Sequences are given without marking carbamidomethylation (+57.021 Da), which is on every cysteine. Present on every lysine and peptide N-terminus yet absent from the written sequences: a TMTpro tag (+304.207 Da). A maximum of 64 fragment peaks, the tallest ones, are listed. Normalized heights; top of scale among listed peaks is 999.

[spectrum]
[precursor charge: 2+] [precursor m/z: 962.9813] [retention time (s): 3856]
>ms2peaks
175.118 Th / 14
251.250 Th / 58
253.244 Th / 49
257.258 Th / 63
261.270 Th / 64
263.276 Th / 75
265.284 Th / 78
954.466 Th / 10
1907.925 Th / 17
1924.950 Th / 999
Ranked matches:
#1 AGSVSSEDVVGSQENR	0.60
#2 other	0.40
Observed mass: 1923.948 Da
Peak assignments: p = 1924.950, y(1) = 175.118, p-NH3^2 = 954.466

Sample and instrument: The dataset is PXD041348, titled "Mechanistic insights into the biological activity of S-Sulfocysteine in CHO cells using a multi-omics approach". The sample was sourced from Cricetulus griseus. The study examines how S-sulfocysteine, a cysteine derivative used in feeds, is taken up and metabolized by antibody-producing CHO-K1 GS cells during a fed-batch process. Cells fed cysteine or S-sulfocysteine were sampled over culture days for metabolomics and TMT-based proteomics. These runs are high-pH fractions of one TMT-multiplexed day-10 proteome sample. Conditions of this sample: run type: fraction series; strain: CHO-K1 GS; material: cells; extract: tryptic peptides, high pH reversed-phase fraction; fraction: fraction 1. enzyme=trypsin. The experiment used timsTOF Pro as its mass spectrometer.